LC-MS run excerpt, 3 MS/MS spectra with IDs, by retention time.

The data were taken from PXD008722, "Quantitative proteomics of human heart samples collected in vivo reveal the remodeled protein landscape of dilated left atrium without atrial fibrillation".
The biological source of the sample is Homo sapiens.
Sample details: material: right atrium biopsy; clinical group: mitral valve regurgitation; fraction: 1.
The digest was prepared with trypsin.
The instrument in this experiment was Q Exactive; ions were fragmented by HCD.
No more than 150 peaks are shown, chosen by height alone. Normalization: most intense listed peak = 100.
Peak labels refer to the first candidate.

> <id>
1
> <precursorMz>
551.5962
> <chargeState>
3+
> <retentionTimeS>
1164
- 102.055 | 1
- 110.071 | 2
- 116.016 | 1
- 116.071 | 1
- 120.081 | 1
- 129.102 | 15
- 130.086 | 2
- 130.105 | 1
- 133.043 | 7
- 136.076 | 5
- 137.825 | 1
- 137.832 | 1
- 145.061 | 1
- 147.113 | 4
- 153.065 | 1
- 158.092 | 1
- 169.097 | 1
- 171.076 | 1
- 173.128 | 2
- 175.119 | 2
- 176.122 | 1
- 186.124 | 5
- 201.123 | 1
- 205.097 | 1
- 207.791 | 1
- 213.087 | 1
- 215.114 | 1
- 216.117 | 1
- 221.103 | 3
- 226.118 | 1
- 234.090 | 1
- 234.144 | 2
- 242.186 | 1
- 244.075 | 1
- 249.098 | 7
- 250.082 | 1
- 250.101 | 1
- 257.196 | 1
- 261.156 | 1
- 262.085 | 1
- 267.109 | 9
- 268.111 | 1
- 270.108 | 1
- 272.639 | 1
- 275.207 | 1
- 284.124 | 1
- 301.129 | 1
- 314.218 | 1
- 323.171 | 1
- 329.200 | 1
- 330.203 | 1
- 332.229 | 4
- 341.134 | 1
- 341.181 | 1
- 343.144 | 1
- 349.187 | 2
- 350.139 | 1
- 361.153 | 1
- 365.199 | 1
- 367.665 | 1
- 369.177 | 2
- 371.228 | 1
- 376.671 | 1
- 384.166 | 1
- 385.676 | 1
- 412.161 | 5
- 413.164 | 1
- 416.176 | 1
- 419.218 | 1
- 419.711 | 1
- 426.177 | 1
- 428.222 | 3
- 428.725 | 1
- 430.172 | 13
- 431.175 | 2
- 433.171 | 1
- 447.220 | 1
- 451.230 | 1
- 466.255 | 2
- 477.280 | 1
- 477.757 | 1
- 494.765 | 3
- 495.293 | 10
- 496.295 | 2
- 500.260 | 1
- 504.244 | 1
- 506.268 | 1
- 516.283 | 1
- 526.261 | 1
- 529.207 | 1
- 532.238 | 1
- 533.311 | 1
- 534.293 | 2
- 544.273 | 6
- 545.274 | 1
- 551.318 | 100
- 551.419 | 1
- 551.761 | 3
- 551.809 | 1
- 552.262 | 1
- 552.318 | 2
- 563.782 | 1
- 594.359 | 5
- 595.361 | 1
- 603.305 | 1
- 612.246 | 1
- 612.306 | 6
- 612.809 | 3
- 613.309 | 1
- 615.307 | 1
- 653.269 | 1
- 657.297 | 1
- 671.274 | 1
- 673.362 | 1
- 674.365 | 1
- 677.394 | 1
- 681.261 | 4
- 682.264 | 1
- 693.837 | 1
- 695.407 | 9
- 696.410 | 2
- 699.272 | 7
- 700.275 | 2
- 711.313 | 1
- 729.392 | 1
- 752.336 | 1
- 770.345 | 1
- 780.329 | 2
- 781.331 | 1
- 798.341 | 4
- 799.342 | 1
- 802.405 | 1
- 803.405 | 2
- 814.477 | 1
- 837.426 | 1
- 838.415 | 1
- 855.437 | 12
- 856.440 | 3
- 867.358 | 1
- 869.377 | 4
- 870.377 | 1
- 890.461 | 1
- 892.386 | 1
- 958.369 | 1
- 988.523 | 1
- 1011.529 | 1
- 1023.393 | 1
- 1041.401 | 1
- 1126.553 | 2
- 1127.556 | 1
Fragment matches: y1 +K = 147.11 | y2 +K = 275.21 | y3 +G = 332.23 | y4 +Y = 495.29 | y5 +V = 594.36 | y6 +T = 695.41 | y7 +C[+57.0215] = 855.44 | y7^2 = 428.22 | y8^2 +V = 477.76 | y9 +G = 1011.53 | y9^2 = 506.27 | y10 +N[+0.9840] = 1126.55 | y10^2 = 563.78 | y11^2 +P = 612.31 | y12^2 +Y = 693.84 | b2 +EH = 267.11 | b3 +Y = 430.17 | b6 +PN[+0.9840]G = 699.27 | b6^2 = 350.14 | b7 +V = 798.34 | b8 +C[+57.0215] = 958.37 | y1-18 = 129.10 | y1-17 = 130.09 | y2-18 = 257.20 | y3-18 = 314.22 | y4-18 = 477.28 | y6-18 = 677.39 | y7-18 = 837.43 | y7-17 = 838.42 | y7-18^2 = 419.22 | y7-17^2 = 419.71 | y11-18^2 = 603.31 | b2-18 = 249.10 | b3-18 = 412.16 | b6-18 = 681.26 | b6-18^2 = 341.13 | b7-18 = 780.33 | b9-18 = 1041.40 | a1 = 102.06 | a6 = 671.27 | a7 = 770.35 | TV-28 internal = 173.13 | GK internal = 186.12 | TV internal = 201.12 | PN[+0.9840] internal = 213.09 | C[+57.0215]T-28 internal = 234.09 | C[+57.0215]T-18 internal = 244.08 | C[+57.0215]T internal = 262.09 | PN[+0.9840]G internal = 270.11 | HY internal = 301.13 | VC[+57.0215]T-18 internal = 343.14 | YGK internal = 349.19 | VC[+57.0215]T internal = 361.15 | PN[+0.9840]GV internal = 369.18 | YPN[+0.9840]G internal = 433.17 | PN[+0.9840]GVC[+57.0215] internal = 529.21 | imm(H) = 110.07 | imm(C(cam)) = 133.04 | imm(Y) = 136.08 | y1-18 M+1 = 130.11 | b2-18 M+1 = 250.10 | b2 M+1 = 268.11 | b3-18 M+1 = 413.16 | y7^2 M+1 = 428.73 | b3 M+1 = 431.18 | y4 M+1 = 496.30 | y5 M+1 = 595.36 | y11^2 M+1 = 612.81 | y11^2 M+2 = 613.31 | b6-18 M+1 = 682.26 | y6 M+1 = 696.41 | b6 M+1 = 700.28 | b7-18 M+1 = 781.33 | b7 M+1 = 799.34 | y7 M+1 = 856.44 | y10 M+1 = 1127.56
Best match: EHYPN[+0.9840]GVC[+57.0215]TVYGKK, 99%
Precursor error: +0.2 ppm
Backbone bonds with an ion: 12 of 13
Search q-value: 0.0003
Residues whose order the peaks leave open: E1-H2

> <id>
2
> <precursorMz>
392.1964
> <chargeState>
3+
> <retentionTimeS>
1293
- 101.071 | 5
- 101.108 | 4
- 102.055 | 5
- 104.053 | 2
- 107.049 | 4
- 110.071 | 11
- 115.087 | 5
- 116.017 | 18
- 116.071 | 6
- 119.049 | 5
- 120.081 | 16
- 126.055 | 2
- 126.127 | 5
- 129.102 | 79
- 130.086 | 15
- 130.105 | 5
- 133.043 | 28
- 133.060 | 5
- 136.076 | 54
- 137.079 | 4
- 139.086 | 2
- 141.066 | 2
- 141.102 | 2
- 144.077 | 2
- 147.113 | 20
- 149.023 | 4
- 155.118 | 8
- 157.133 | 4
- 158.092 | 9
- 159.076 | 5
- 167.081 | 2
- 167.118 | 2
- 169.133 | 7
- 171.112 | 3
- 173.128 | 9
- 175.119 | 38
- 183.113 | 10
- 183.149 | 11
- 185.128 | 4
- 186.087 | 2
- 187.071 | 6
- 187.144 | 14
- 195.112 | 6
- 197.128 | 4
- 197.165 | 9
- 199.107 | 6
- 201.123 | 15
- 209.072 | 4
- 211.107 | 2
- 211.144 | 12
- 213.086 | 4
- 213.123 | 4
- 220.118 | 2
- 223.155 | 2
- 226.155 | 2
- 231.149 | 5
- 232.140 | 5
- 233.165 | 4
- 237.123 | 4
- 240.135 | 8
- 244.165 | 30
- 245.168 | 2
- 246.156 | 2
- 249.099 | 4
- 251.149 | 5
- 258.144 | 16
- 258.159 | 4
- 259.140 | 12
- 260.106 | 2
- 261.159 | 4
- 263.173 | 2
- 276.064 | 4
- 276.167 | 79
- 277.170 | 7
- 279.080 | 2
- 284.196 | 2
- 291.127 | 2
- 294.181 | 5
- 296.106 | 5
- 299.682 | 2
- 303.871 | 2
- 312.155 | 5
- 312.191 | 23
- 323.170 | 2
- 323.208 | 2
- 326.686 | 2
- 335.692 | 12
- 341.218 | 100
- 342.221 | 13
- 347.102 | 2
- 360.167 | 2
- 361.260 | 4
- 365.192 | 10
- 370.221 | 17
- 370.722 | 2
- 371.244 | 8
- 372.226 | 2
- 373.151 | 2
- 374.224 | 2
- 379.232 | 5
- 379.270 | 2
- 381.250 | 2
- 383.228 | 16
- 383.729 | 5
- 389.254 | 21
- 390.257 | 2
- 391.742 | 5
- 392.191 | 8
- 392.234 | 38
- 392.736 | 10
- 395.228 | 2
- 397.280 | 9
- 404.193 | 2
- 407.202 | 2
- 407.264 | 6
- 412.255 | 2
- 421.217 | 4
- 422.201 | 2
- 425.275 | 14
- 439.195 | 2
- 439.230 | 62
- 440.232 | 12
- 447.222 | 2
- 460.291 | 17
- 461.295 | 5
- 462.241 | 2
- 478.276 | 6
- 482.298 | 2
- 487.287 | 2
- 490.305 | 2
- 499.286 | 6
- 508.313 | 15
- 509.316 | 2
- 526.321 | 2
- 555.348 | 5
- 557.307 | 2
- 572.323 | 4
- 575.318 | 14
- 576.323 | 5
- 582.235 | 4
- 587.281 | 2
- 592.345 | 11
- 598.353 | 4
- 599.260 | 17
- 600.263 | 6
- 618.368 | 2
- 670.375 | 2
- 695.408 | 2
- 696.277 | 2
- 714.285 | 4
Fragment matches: y1 +R = 175.12 | y3 +YT = 439.23 | y3^2 = 220.12 | y4 +C[+57.0215] = 599.26 | y5 +D = 714.29 | b2 +KF = 276.17 | b3 +I = 389.25 | b4 +A = 460.29 | b5 +D = 575.32 | y1-17 = 158.09 | y3-18 = 421.22 | y3-17 = 422.20 | y4-17 = 582.24 | y4-18^2 = 291.13 | y5-18 = 696.28 | b2-18 = 258.16 | b3-18 = 371.24 | b3-17 = 372.23 | b5-18 = 557.31 | a1 = 101.11 | a3 = 361.26 | ADC[+57.0215] internal = 347.10 | FIAD internal = 447.22 | imm(F) = 120.08 | imm(C(cam)) = 133.04 | imm(Y) = 136.08 | imm(Y) M+1 = 137.08 | b2 M+1 = 277.17 | b3 M+1 = 390.26 | y3 M+1 = 440.23 | b4 M+1 = 461.30 | b5 M+1 = 576.32 | y4 M+1 = 600.26
Best match: KFIADC[+57.0215]YTR as its M+1 isotope, 99%
Backbone bonds with an ion: 6 of 8
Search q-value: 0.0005
Residues whose order the peaks leave open: K1-F2, Y7-T8

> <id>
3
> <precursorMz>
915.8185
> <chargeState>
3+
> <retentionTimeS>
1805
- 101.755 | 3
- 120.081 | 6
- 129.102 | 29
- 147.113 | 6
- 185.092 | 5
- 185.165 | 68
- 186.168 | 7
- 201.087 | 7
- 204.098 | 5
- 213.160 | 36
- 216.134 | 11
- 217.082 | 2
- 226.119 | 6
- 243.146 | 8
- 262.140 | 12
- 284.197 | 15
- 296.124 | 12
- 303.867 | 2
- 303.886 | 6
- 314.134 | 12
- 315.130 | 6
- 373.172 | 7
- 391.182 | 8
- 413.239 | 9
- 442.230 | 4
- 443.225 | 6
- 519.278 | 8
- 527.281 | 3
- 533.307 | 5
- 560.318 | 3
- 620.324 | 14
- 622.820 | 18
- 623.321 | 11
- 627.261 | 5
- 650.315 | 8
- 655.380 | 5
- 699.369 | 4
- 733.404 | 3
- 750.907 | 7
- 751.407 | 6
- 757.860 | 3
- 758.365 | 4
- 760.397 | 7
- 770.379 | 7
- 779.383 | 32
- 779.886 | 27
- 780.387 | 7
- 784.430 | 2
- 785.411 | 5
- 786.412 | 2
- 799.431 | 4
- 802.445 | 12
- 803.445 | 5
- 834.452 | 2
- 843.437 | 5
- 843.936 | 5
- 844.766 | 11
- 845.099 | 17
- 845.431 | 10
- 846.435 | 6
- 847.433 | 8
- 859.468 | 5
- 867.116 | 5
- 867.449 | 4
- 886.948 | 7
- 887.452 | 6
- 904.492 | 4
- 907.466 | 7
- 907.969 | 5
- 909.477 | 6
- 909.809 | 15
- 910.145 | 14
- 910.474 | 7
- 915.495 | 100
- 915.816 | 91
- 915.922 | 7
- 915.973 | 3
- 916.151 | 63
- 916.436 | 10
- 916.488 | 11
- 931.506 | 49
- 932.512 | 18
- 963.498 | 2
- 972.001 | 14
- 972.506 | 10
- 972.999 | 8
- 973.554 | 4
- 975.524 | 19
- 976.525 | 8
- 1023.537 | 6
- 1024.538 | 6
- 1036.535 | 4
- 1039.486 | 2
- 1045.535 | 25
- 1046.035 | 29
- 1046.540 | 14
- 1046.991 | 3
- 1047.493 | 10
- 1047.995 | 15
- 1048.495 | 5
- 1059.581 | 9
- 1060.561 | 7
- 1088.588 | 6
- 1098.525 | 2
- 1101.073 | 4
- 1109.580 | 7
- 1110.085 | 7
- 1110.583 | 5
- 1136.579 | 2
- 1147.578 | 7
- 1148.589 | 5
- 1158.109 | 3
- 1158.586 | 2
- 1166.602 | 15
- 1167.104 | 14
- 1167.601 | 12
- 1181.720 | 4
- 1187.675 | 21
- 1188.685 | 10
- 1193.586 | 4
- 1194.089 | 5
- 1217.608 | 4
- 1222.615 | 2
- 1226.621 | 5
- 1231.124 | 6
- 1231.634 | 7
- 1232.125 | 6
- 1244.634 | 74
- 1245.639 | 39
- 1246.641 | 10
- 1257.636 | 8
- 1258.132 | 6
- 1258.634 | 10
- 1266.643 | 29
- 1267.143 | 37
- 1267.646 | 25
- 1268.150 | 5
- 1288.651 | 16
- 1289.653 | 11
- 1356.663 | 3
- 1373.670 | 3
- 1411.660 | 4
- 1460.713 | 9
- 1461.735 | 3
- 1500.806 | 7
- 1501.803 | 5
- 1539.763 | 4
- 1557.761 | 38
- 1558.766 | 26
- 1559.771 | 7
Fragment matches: y1 +K = 147.11 | y2 +D = 262.14 | y3 +E = 391.18 | y4 +K = 519.28 | y5 +T = 620.32 | y6 +I = 733.40 | y7 +T = 834.45 | y8 +P = 931.51 | y10 +SE = 1147.58 | y11 +P = 1244.63 | y11^2 = 622.82 | y12 +E = 1373.67 | y13 +S = 1460.71 | y14 +P = 1557.76 | y14^2 = 779.38 | y15^2 +K = 843.44 | y16^2 +S = 886.95 | y18^2 +GL = 972.00 | y19^2 +F = 1045.54 | y20^2 +K = 1109.58 | y21^2 +N = 1166.60 | y22^2 +E = 1231.12 | y23^2 +A = 1266.64 | y23^3 = 844.77 | b2 +VI = 213.16 | b3 +A = 284.20 | b4 +E = 413.24 | b5 +N = 527.28 | b6 +K = 655.38 | b7 +F = 802.45 | b8 +G = 859.47 | b10 +LS = 1059.58 | b11 +K = 1187.68 | b14 +PSE = 1500.81 | b14^2 = 750.91 | b15^2 +P = 799.43 | b17^2 +SE = 907.47 | y1-18 = 129.10 | y3-18 = 373.17 | y11-18 = 1226.62 | y12-17 = 1356.66 | y14-18 = 1539.76 | y14-18^2 = 770.38 | y19-18^2 = 1036.54 | y20-17^2 = 1101.07 | y22-17^2 = 1222.62 | y23-18^2 = 1257.64 | b7-18 = 784.43 | b7-17 = 785.41 | a2 = 185.17 | precursor-18^3 = 909.48 | precursor-17^3 = 909.81 | PS internal = 185.09 | AE internal = 201.09 | SK internal = 216.13 | SE internal = 217.08 | NK internal = 243.15 | PSE-18 internal = 296.12 | PSE internal = 314.13 | AEN internal = 315.13 | KPSE internal = 442.23 | AENK internal = 443.23 | PSEPSE internal = 627.26 | imm(F) = 120.08 | a2 M+1 = 186.17 | y11^2 M+1 = 623.32 | b14^2 M+1 = 751.41 | y14^2 M+1 = 779.89 | y14^2 M+2 = 780.39 | b7-17 M+1 = 786.41 | b7 M+1 = 803.45 | y15^2 M+1 = 843.94 | y23^3 M+1 = 845.10 | y23^3 M+2 = 845.43 | y16^2 M+1 = 887.45 | b17^2 M+1 = 907.97 | precursor-17^3 M+1 = 910.15 | precursor-17^3 M+2 = 910.47 | y8 M+1 = 932.51 | y18^2 M+1 = 972.51 | y19^2 M+1 = 1046.04 | y19^2 M+2 = 1046.54 | y20^2 M+1 = 1110.09 | y20^2 M+2 = 1110.58 | y10 M+1 = 1148.59 | y21^2 M+1 = 1167.10 | y21^2 M+2 = 1167.60 | b11 M+1 = 1188.69 | y22^2 M+1 = 1231.63 | y22^2 M+2 = 1232.13 | y11 M+1 = 1245.64 | y11 M+2 = 1246.64 | y23-18^2 M+1 = 1258.13 | y23-18^2 M+2 = 1258.63 | y23^2 M+1 = 1267.14 | y23^2 M+2 = 1267.65 | y23^2 M+3 = 1268.15 | b14 M+1 = 1501.80 | y14 M+1 = 1558.77 | y14 M+2 = 1559.77
Best match: VIAENKFGLSKPSEPSEPTITKEDK as its M+1 isotope, 99%
Backbone bonds with an ion: 22 of 24
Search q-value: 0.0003
Residues whose order the peaks leave open: V1-I2, S16-E17